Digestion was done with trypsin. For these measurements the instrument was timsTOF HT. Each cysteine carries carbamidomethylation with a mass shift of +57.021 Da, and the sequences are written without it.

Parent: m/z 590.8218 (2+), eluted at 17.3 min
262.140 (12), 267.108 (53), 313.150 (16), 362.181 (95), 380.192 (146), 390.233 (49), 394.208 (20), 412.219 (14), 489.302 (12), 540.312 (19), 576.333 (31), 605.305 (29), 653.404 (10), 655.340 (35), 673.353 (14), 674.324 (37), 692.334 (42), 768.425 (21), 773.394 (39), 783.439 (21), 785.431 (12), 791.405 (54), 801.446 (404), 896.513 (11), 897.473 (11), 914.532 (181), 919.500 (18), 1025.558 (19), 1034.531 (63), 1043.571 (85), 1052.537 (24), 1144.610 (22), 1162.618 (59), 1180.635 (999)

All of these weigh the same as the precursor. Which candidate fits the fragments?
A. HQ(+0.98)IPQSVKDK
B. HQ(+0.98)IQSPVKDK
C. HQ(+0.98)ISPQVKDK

Candidate A, HQ(+0.98)IPQSVKDK.

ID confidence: confident
Marked peaks:
  262.140 y2
  390.233 y3
  489.302 y4
  576.333 y5
  801.446 y7
  914.532 y8
  1043.571 y9
  267.108 b2
  380.192 b3
  605.305 b5
  692.334 b6
  791.405 b7
  919.500 b8
  1034.531 b9
  783.439 y7-H2O
  896.513 y8-H2O
  1025.558 y9-H2O
  362.181 b3-H2O
  674.324 b6-H2O
  773.394 b7-H2O
  1180.635 parent
  313.150 internal-PQS
  412.219 internal-PQSV
  540.312 internal-PQSVK
  655.340 internal-PQSVKD